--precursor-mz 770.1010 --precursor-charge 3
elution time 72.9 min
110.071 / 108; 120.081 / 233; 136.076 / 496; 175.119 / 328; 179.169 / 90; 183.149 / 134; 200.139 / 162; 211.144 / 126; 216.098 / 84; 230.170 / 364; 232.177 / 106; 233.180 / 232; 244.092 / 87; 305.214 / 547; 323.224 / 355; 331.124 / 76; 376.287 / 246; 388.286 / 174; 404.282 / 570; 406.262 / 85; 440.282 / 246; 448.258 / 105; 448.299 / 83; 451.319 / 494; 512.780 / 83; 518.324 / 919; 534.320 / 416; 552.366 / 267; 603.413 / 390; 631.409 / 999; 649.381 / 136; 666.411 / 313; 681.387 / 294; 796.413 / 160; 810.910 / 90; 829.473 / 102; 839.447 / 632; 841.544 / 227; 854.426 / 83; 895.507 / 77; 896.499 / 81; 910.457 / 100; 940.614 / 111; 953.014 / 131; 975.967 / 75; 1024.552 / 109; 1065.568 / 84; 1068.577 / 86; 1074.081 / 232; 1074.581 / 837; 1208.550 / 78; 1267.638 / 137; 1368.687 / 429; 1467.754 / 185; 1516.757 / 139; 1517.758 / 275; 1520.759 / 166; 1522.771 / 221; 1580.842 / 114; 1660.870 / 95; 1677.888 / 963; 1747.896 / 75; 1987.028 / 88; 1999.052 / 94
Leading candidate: (+304.21)-VNIPLVTNEEC(+57.02)QK(+304.21)R
Chance of being right: 99%
Also possible: none
PTMs: a TMTpro tag on the N-terminus, carbamidomethylation on C11 and a TMTpro tag on K13
Chemical formula: C87[13C]14H172N24[15N]4O30S
Monoisotopic mass: 2307.2866 Da
Cleavages seen: 10 of 13
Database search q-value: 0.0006
From protein: Plasma kallikrein (KLKB1, P03952)
Protein's organism: Homo sapiens
Precursor neutral mass: 2307.281 Da
What each peak is:
ion	m/z
y1	175.119
int IP-CO	183.149
int IP	211.144
int TN	216.098
int NE	244.092
tag ion	305.214
a1	376.287
b1	404.282
y4^2+	448.258
y5^2+	512.780
b2	518.324
a3	603.413
b3	631.409
y11^2+	839.447
b5	841.544
y4	895.507
b6	940.614
y13^2+	953.014
y5	1024.552
y7	1267.638
y8	1368.687
y9	1467.754
y10	1580.842
y11-NH3	1660.870
y11	1677.888

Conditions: Taxonomy: Homo sapiens. The protease here was trypsin. The fragmentation method was HCD, and the measurements were made on Orbitrap Exploris 480.